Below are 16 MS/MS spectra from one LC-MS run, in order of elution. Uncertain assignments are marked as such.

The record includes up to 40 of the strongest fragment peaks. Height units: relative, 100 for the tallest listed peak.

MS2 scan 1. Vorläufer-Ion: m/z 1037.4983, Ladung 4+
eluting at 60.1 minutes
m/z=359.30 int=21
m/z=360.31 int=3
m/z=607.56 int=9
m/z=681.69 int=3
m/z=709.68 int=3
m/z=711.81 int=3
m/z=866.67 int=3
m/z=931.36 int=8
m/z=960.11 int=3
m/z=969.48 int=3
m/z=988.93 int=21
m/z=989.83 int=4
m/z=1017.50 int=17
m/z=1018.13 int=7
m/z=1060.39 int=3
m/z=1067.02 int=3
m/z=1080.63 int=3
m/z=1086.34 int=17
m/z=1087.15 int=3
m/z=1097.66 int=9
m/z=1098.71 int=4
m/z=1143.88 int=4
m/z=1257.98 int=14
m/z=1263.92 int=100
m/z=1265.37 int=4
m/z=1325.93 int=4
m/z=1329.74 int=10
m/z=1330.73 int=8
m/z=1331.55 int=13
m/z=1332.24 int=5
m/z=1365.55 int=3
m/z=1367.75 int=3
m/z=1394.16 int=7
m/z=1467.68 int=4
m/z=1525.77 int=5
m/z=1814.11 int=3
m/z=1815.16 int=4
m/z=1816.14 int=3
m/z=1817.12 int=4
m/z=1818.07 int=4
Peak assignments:
- y3 +PSR, 359.30
- y9, 969.48
- y10 +Q, 1097.66
- y21++, 1086.34
- y22++ +D, 1143.88
- y27++, 1365.55
- y37++, 1815.16
- b10++, 607.56
- b12++ +FG, 709.68
- b16++, 866.67
- b18++ +ED, 988.93
- b29+++, 1017.50
- b24-H2O++, 1265.37
- y3 13C, 360.31
- y10 13C, 1098.71
Leading candidate: (+304.21)-GRPASLAGAQFGGSGLEDRPSSGSWGSGDQSSSSFDPSR via the M+1 peak
ID confidence: less likely
Next best: (+304.21)-GRPASLAGAQFGGSGLEDR(+0.98)PSSGSWGSGDQSSSSFDPSR - less likely
Deamidation and a 13C precursor both add about 1 Da.

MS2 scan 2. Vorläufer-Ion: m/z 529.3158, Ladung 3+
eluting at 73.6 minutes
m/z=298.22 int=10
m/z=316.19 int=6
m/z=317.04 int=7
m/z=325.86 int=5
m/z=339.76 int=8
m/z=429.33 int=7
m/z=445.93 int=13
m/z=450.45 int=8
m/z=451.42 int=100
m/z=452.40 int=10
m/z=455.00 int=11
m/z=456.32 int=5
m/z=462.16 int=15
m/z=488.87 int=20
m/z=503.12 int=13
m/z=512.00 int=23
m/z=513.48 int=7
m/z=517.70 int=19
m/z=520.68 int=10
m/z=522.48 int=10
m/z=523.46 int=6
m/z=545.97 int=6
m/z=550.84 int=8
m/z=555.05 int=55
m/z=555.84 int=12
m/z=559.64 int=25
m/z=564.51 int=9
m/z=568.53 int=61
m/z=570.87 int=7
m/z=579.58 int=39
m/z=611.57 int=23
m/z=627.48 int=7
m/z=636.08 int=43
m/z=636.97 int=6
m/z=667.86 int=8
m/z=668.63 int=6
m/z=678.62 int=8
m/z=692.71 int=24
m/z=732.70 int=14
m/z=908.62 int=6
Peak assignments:
- y1 +K(+304.21), 451.42
- y2 +L, 564.51
- y3 +N, 678.62
- y3++, 339.76
- y7++, 579.58
- y8++ +L, 636.08
- y9++ +L, 692.71
- y9+++, 462.16
- b3 +DSL, 316.19
- b4 +L, 429.33
- b8, 908.62
- b8++, 455.00
- b9++ +N, 512.00
- b10++ +L, 568.53
- b3-H2O, 298.22
- b8-H2O++, 445.93
- b9-H2O++, 503.12
- b10-H2O++, 559.64
- y1 13C, 452.40
Leading candidate: DSLLTHIQNLK(+304.21)
ID confidence: almost certain
Theoretical neutral mass: 1584.9160 Da | Bond coverage: 6 of 10

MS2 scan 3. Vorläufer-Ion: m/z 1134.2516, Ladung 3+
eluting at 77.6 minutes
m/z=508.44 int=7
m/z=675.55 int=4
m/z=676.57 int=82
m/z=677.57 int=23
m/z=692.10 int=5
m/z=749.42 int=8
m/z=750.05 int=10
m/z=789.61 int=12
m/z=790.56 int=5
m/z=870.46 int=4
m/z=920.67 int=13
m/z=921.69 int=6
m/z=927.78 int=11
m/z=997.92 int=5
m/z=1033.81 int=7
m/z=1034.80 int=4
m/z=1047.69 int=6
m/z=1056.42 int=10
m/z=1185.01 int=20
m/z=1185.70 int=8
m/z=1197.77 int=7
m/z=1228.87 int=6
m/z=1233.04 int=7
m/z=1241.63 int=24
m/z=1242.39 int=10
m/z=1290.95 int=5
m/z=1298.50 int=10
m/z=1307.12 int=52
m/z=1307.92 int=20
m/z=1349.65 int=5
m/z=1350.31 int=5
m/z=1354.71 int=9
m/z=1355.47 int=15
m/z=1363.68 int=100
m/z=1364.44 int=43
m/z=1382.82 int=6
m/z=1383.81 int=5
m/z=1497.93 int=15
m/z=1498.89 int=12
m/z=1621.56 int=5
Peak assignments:
- y2 +GK(+304.21), 508.44
- y4 +PA, 676.57
- y5 +I, 789.61
- y6 +M, 920.67
- y7 +I, 1033.81
- y9 +QE, 1290.95
- y21++, 1228.87
- b9, 1197.77
- b11 +NA, 1382.82
- b11++, 692.10
- b12 +N(+0.98), 1497.93
- b12++, 749.42
- b15++ +GGQ, 870.46
- b16++ +N, 927.78
- b19++ +GTV, 1056.42
- b21++ +QE, 1185.01
- y4 13C, 677.57
- y5 13C, 790.56
- y6 13C, 921.69
- y7 13C, 1034.80
- b11 13C, 1383.81
- b12 13C, 1498.89
Leading candidate: (+304.21)-GGPPGQFHDNAN(+0.98)GGQNGTVQEIMIPAGK(+304.21)
ID confidence: more likely than not
Next best: (+304.21)-GGPPGQFHDN(+0.98)ANGGQNGTVQEIMIPAGK(+304.21) - less likely
Localization is not certain.

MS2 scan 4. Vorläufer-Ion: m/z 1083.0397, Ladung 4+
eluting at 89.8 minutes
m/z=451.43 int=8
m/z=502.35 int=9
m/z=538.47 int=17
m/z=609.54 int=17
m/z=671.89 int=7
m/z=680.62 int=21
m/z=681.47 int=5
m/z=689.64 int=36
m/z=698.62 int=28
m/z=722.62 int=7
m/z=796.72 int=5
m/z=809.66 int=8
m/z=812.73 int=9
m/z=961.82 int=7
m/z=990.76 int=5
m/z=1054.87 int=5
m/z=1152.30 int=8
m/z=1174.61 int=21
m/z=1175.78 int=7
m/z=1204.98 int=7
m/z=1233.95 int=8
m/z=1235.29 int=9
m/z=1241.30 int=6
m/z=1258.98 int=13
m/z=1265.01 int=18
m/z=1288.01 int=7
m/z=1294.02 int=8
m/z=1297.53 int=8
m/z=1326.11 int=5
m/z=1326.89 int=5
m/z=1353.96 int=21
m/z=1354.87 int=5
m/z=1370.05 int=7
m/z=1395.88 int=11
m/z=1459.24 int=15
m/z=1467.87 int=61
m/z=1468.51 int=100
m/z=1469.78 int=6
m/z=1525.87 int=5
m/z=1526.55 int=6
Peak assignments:
- y1 +K(+304.21), 451.43
- y2 +S, 538.47
- y3 +A, 609.54
- y4 +L, 722.62
- y5 +S, 809.66
- y14++, 812.73
- y25++, 1370.05
- y27++ +PV, 1467.87
- y29+++ +SK(+304.21), 1152.30
- y32+++ +SSA, 1233.95
- b4, 502.35
- b10, 1395.88
- b10++, 698.62
- b12++ +PV, 796.72
- b15++ +SGW, 961.82
- b23++, 1353.96
- b26++ +GTW, 1525.87
- b10-H2O++, 689.64
Leading candidate: NSNWESSASK(+304.21)PVSGWGEGGQNEIGTWGNGGNASLASK(+304.21)
ID confidence: highly likely
Theoretical neutral mass: 4328.0979 Da | Bond coverage: 13 of 36

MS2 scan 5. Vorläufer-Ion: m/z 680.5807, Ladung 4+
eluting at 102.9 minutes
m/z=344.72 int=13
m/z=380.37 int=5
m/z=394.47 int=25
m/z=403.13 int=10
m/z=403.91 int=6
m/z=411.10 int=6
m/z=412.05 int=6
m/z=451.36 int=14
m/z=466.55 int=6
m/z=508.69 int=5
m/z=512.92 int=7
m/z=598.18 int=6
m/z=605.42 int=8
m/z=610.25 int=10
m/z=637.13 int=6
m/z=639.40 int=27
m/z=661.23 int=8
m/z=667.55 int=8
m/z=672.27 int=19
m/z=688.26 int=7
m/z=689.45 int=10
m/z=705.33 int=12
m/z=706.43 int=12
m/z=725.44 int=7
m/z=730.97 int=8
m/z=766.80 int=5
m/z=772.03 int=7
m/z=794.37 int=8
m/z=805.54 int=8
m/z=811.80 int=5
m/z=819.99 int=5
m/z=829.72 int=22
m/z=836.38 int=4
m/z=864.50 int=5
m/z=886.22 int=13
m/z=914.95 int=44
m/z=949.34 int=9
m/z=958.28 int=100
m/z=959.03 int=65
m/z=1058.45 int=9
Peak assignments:
- y5, 661.23
- y8 +EHM, 1058.45
- y12++, 772.03
- y13++ +D, 829.72
- y14++ +L, 886.22
- y15+++ +G, 610.25
- y16++ +S, 958.28
- y16+++, 639.40
- y17+++ +V, 672.27
- b3 +(+304.21)-N(+0.98)GQ, 605.42
- b5 +TV, 805.54
- b4-NH3, 689.45
- a6, 864.50
- b7 or y16-H2O++, 949.34
Leading candidate: (+304.21)-N(+0.98)GQTVSGLDANWLEHMSDHFR
ID confidence: more likely than not
Next best: (+304.21)-NGQ(+0.98)TVSGLDANWLEHMSDHFR - less likely
Localization is not certain.

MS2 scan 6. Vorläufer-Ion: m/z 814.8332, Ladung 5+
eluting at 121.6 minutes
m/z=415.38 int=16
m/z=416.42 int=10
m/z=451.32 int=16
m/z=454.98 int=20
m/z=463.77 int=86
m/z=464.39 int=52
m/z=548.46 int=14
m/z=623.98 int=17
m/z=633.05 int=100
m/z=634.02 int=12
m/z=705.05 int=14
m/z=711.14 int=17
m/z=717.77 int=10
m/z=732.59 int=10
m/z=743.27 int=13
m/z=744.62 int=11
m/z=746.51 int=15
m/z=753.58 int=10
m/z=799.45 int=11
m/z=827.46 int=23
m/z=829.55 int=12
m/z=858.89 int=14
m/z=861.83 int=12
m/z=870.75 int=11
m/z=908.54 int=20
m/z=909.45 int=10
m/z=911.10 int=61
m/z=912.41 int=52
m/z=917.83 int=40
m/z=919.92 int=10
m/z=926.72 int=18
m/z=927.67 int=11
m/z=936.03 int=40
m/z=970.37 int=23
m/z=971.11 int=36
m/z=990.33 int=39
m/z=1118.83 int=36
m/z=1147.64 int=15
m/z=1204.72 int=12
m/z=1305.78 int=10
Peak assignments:
- y1 +K(+304.21), 451.32
- y2 +P, 548.46
- y4 +PS, 732.59
- y5 +P, 829.55
- y5++, 415.38
- y6 +P, 926.72
- y6++, 463.77
- y10++, 633.05
- y12++ +GV, 711.14
- y16++, 917.83
- b10, 1305.78
- b12++ +EA, 753.58
- b20++, 1118.83
- y6 13C, 927.67
Leading candidate: (+304.21)-ETSTNGPVSQEAFSVTGPAAPGC(+57.02)VGVPGALPPPSPK(+304.21) via the M+1 peak
ID confidence: about even
Next best: (+304.21)-ETSTN(+0.98)GPVSQEAFSVTGPAAPGC(+57.02)VGVPGALPPPSPK(+304.21) - about even
Deamidation and a 13C precursor both add about 1 Da.

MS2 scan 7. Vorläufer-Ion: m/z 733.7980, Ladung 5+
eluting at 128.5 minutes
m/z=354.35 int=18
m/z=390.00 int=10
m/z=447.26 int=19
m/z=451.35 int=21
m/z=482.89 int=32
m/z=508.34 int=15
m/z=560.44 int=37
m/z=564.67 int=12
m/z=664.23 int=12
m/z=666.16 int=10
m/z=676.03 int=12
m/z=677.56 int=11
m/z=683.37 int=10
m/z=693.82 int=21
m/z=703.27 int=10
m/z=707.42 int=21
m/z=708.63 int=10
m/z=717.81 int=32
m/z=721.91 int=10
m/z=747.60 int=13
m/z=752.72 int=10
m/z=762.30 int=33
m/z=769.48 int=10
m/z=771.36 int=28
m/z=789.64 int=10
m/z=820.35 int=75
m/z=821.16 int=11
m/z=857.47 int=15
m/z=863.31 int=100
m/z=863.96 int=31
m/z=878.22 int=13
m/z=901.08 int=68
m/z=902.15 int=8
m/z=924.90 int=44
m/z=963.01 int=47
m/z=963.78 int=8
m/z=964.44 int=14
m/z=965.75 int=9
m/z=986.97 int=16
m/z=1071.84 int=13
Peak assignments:
- y1 +K(+304.21), 451.35
- y10++, 717.81
- y12+++ +EK(+304.21), 666.16
- y14+++ +DE, 747.60
- y15+++ +A, 771.36
- y16+++ +F, 820.35
- y17+++ +E, 863.31
- y18+++ +L, 901.08
- y19+++ +A, 924.90
- y20+++ +D, 963.01
- b3 +(+304.21)-LAA, 560.44
- b4 +F, 707.42
- b7 +ADA, 964.44
- b7++, 482.89
- y5++ or b6++, 447.26
Leading candidate: (+304.21)-LAAFADALEFADEEK(+304.21)ESPVEFTGHK(+304.21) via the M+1 peak
ID confidence: almost certain
Theoretical neutral mass: 3662.9290 Da | Bond coverage: 12 of 24

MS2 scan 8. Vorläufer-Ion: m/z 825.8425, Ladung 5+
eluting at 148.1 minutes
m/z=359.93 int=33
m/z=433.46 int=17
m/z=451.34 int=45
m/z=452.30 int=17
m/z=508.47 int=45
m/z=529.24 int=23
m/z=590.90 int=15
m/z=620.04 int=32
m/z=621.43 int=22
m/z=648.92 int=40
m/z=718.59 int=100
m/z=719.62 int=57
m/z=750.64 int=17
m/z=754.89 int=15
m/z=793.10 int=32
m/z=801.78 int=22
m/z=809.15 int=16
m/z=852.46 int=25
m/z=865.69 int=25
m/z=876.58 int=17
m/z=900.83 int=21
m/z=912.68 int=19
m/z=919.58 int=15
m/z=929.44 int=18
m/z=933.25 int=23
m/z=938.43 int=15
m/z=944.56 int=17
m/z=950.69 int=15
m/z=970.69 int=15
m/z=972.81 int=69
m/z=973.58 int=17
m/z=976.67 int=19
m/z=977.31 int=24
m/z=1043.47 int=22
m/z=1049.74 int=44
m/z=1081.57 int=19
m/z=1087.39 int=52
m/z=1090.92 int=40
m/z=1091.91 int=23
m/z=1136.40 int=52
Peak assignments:
- y1 +K(+304.21), 451.34
- y2 +G, 508.47
- y3 +L, 621.43
- y4 +P, 718.59
- y4++, 359.93
- y5 +F, 865.69
- y17++, 1090.92
- b5++, 590.90
- b8++ +EQF, 793.10
- b10++ +SQ, 900.83
- b12++ +GS, 972.81
- y5++ or y1-H2O, 433.46
- y1 13C, 452.30
- y4 13C, 719.62
Leading candidate: (+304.21)-EADQK(+304.21)EQFSQGSPSNC(+57.02)LETSLAEIFPLGK(+304.21) via the M+2 peak
ID confidence: highly likely
Theoretical neutral mass: 4122.1401 Da | Bond coverage: 9 of 28

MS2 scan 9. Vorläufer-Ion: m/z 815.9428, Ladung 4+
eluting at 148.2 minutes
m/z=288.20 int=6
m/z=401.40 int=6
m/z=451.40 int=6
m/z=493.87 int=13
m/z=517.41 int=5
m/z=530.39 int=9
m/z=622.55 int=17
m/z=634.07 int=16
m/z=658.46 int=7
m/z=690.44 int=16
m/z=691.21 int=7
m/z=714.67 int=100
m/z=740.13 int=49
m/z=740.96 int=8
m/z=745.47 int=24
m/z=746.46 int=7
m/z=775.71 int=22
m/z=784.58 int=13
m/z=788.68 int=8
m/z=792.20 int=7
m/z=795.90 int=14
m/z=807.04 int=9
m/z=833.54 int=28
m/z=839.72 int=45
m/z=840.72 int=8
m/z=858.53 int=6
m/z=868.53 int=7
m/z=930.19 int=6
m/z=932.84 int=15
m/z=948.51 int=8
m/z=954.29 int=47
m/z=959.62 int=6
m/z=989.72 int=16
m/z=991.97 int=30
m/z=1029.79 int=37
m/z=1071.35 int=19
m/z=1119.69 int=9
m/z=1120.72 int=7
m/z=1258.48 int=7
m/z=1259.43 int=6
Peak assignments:
- y2 +LR, 288.20
- y3 +I, 401.40
- y4 +E, 530.39
- y5 +Q, 658.46
- y6 +S, 745.47
- y7 +L, 858.53
- y8 +T, 959.62
- y9 +C(+57.02), 1119.69
- y12++ +WNY, 792.20
- b6++, 634.07
- b8++ +LV, 740.13
- b9++ +A, 775.71
- b10++ +Q, 839.72
- b11++ +W, 932.84
- b12++ +N, 989.72
- b13++ +Y, 1071.35
- b16++ +C(+57.02)TL, 1258.48
- b7++ or y11-NH3++, 690.44
- y6 13C, 746.46
Leading candidate: (+304.21)-VDK(+304.21)DAELVAQWNYC(+57.02)TLSQEILR via the M+1 peak
ID confidence: almost certain
Theoretical neutral mass: 3258.7204 Da | Bond coverage: 14 of 21

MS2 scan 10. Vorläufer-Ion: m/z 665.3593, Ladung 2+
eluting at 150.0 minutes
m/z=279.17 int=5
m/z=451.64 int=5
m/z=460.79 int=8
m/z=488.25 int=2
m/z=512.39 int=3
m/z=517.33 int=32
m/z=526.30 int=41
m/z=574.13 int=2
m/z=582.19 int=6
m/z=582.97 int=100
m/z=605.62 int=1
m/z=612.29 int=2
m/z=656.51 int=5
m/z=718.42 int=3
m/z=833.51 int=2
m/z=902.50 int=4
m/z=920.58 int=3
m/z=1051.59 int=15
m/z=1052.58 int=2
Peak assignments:
- y2 +LF, 279.17
- y5 +DSM, 612.29
- b4, 718.42
- b5 +D, 833.51
- b6 +S, 920.58
- b7 +M, 1051.59
- b2-H2O, 488.25
- b6-H2O, 902.50
- p-H2O++, 656.51
- b7 13C, 1052.58
Leading candidate: (+304.21)-SNVIDSMLF
ID confidence: highly likely
Theoretical neutral mass: 1328.6971 Da | Bond coverage: 4 of 8

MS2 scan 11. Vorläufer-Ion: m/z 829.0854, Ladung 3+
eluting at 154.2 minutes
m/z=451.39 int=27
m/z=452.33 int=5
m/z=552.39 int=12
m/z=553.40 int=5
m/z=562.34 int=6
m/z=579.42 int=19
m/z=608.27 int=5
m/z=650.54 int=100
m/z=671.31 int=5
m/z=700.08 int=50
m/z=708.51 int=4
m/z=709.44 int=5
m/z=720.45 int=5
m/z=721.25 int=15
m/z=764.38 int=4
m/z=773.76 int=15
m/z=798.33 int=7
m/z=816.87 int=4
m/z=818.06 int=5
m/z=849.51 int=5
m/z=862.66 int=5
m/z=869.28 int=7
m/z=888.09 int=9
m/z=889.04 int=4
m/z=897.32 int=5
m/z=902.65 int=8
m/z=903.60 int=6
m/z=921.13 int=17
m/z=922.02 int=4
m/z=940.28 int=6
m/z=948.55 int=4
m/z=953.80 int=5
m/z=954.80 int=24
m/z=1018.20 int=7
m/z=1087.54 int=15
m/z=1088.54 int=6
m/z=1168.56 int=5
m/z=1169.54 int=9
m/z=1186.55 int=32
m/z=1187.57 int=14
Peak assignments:
- y1 +K(+304.21), 451.39
- y2 +Q, 579.42
- y8++, 650.54
- y9++ +V, 700.08
- y10++ +F, 773.76
- b8, 940.28
- b9 +F, 1087.54
- b10 +V, 1186.55
- b17++, 1018.20
- b10-NH3, 1169.54
- y1 13C, 452.33
- b9 13C, 1088.54
- b10 13C, 1187.57
Leading candidate: MSNYDTDLFVPYFEAIQK(+304.21)
ID confidence: highly likely
Theoretical neutral mass: 2484.2208 Da | Bond coverage: 5 of 17

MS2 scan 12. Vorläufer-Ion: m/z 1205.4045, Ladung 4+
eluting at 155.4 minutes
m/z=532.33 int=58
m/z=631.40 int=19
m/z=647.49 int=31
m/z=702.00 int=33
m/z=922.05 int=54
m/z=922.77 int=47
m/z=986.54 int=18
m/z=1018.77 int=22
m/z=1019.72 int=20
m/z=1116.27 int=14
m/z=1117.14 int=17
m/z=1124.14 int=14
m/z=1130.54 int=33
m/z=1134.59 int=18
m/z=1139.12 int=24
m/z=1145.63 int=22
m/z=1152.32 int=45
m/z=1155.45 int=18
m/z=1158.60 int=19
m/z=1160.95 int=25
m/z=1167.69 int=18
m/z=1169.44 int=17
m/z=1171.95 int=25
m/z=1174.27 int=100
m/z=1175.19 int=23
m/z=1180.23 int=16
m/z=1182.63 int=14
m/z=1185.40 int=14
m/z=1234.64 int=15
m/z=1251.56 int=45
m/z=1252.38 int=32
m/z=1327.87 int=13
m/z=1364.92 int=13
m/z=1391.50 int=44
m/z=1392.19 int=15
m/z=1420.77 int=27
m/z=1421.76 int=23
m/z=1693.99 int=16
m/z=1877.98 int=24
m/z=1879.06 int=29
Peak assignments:
- y3 +PVK(+304.21), 647.49
- y7++, 702.00
- y11++, 922.05
- y12++ +Q(+0.98), 986.54
- b2 +(+304.21)-YY, 631.40
- b7, 1158.60
- b9 +VY, 1420.77
- b19++, 1251.56
- y2-H2O, 532.33
- b9 13C, 1421.76
Leading candidate: (+304.21)-YYPTAEEVYGPEVETIVQEEDTQ(+0.98)PLTEPIIK(+304.21)PVK(+304.21)
ID confidence: about even
Next best: (+304.21)-YYPTAEEVYGPEVETIVQ(+0.98)EEDTQPLTEPIIK(+304.21)PVK(+304.21) - less likely
Localization is not certain.

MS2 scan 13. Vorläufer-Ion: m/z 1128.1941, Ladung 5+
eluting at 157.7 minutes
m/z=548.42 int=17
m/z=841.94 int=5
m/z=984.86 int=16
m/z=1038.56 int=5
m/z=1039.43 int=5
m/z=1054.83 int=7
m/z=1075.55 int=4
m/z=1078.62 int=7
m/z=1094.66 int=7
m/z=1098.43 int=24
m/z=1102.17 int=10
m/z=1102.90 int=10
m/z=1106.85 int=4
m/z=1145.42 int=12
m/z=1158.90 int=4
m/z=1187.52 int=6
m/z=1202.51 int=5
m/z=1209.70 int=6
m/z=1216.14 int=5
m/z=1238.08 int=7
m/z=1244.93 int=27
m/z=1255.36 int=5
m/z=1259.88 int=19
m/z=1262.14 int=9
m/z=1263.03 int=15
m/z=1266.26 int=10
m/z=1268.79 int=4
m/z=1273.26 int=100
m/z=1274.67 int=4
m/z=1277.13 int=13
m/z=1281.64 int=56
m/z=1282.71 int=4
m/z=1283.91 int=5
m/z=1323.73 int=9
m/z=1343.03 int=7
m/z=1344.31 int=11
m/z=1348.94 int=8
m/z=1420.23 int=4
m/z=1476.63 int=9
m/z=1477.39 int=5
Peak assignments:
- y3 +K(+304.21)TK(+304.21), 984.86
Leading candidate: (+304.21)-C(+57.02)ISIEDEMDVAPLNLGM(+15.99)IAAYYYINYTTIELFSMSLNAK(+304.21)TK(+304.21) via the M+2 peak
ID confidence: less likely

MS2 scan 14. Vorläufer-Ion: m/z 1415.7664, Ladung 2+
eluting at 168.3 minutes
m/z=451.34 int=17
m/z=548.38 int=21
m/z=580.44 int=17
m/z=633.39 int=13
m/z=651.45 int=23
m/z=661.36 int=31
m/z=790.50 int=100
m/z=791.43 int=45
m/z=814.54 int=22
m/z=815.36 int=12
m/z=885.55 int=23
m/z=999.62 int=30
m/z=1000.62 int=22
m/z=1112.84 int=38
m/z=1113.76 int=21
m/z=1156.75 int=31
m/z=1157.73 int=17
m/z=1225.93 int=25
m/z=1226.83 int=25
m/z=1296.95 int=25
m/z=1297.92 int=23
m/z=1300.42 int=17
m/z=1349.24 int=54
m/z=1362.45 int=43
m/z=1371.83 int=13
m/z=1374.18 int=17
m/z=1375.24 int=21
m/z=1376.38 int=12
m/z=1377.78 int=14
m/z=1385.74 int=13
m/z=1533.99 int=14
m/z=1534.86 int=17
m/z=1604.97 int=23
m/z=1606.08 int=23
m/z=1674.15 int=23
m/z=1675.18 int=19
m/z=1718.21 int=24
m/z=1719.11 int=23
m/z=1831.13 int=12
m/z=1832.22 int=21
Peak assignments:
- y1 +K(+304.21), 451.34
- y2 +E, 580.44
- y3 +A, 651.45
- y4 +Y, 814.54
- y5 +A, 885.55
- y6 +N, 999.62
- y7 +L, 1112.84
- y8 +L, 1225.93
- y9 +A, 1296.95
- y12 +TYL, 1674.15
- b3 +(+304.21)-DAG, 548.38
- b4 +I, 661.36
- b5 +E, 790.50
- b9, 1156.75
- b12 +TYL, 1533.99
- b13 +A, 1604.97
- b14 +L, 1718.21
- b15 +L, 1831.13
- a4 or y3-H2O, 633.39
- b5 13C, 791.43
- y4 13C, 815.36
- y6 13C, 1000.62
- y7 13C, 1113.76
- b9 13C, 1157.73
- y9 13C, 1297.92
- b12 13C, 1534.86
- b13 13C, 1606.08
- y12 13C, 1675.18
- b14 13C, 1719.11
Leading candidate: (+304.21)-DAGIEPGPDTYLALLNAYAEK(+304.21) via the M+1 peak
ID confidence: about even
Next best: (+304.21)-DAGIEPGPDTYLALLN(+0.98)AYAEK(+304.21) - less likely
Deamidation and a 13C precursor both add about 1 Da.

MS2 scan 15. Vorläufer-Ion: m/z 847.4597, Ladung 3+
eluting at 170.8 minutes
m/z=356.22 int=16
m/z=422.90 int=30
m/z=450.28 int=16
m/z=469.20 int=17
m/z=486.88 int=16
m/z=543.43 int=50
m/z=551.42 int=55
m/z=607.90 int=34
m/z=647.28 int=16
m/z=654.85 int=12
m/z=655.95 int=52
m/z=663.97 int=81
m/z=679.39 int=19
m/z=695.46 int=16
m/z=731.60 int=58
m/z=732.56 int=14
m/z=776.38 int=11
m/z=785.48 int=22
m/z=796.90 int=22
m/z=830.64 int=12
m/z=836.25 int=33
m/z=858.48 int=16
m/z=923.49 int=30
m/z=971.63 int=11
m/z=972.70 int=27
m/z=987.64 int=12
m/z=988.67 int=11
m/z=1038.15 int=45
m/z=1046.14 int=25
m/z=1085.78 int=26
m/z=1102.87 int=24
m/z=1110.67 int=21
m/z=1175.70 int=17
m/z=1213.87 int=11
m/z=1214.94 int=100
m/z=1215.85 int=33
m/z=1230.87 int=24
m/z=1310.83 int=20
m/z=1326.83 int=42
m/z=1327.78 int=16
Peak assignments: -
Leading candidate: unknown

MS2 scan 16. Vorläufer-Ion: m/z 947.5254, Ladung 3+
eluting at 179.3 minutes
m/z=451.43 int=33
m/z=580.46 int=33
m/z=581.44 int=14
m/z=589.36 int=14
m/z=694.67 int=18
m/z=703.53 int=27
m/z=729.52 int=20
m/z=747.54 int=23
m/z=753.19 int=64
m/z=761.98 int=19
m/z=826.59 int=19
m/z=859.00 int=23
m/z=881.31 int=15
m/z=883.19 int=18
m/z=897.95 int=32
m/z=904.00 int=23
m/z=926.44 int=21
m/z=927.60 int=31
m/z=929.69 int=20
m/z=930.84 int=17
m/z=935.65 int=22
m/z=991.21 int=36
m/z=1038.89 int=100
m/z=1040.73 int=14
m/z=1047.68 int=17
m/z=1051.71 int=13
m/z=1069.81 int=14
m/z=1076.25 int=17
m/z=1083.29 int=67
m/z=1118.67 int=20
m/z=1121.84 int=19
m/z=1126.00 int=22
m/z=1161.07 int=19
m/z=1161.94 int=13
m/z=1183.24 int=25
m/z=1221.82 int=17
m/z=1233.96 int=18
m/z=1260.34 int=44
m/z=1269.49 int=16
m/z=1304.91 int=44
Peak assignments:
- y8, 747.54
- b9, 1221.82
- b12++ +TTV, 761.98
- b13++ +E, 826.59
- b14++ +L, 883.19
- b16++ +DT, 991.21
- b18++ +LA, 1083.29
- b19++ +A, 1118.67
- b20++ +E, 1183.24
- b21++ +T, 1233.96
- b22++ +A, 1269.49
- b23++ +A, 1304.91
- b12-H2O++, 753.19
- b17-H2O++, 1038.89
- b22-H2O++, 1260.34
- b17++ or b7-H2O, 1047.68
Leading candidate: (+304.21)-VIQGLYSGVTTVELDTLAAETAATL
ID confidence: about even

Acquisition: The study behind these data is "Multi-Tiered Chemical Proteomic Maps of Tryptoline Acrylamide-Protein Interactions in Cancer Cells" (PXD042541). Sample from Homo sapiens. Conditions of this sample: strain: Ramos; material: cells. The proteins had been digested by trypsin. MS2 fragmentation method: CID. Fragment masses are of low resolution, good to about 0.5 m/z.